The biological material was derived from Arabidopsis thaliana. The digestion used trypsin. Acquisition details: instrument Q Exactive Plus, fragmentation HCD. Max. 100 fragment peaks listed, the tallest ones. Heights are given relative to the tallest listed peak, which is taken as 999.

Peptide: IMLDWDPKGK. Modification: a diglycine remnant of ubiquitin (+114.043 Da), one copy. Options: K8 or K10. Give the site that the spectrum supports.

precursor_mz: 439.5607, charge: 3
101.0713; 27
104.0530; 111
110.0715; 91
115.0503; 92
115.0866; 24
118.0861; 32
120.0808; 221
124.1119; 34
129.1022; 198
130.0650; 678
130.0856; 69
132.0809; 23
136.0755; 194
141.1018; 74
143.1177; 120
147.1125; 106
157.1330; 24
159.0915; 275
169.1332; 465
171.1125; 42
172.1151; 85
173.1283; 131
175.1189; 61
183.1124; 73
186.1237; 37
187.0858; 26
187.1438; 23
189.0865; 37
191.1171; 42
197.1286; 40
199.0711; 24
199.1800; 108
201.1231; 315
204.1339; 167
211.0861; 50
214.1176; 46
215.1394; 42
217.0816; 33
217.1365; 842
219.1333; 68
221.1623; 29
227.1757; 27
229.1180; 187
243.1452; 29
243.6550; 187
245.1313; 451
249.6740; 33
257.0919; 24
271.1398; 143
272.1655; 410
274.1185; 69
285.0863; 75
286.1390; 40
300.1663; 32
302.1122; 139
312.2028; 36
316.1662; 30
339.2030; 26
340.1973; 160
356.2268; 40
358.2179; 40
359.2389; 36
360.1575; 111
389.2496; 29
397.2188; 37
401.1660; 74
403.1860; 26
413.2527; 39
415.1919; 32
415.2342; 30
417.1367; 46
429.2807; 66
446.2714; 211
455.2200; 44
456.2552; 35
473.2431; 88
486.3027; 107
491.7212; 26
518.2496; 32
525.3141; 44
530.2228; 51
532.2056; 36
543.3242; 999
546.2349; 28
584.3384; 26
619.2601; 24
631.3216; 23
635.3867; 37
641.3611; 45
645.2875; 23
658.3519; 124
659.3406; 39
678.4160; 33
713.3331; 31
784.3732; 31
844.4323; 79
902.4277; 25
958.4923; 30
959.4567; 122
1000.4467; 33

K8 is the modified position, so the peptide reads IMLDWDPK(+114.04)GK. The fragment evidence, y1 at 147.1125 and y2 at 204.1339, agrees with K8 but not with K10.

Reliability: 99%
Peak annotations:
| m/z | ion |
|---|---|
| 104.0530 | imm(M) |
| 129.1022 | y1-H2O |
| 130.0856 | y1-NH3 |
| 147.1125 | y1 |
| 159.0915 | imm(W) |
| 186.1237 | y2-H2O |
| 204.1339 | y2 |
| 217.1365 | a2 |
| 245.1313 | b2 |
| 272.1655 | y4^2 |
| 358.2179 | b3 |
| 360.1575 | MLD internal |
| 397.2188 | PK(+114.04)G internal |
| 417.1367 | DWD internal |
| 446.2714 | y3 |
| 473.2431 | b4 |
| 525.3141 | y4-H2O |
| 530.2228 | LDWD internal |
| 543.3242 | y4 |
| 546.2349 | MLDW internal |
| 658.3519 | y5 |
| 844.4323 | y6 |
| 959.4567 | y7 |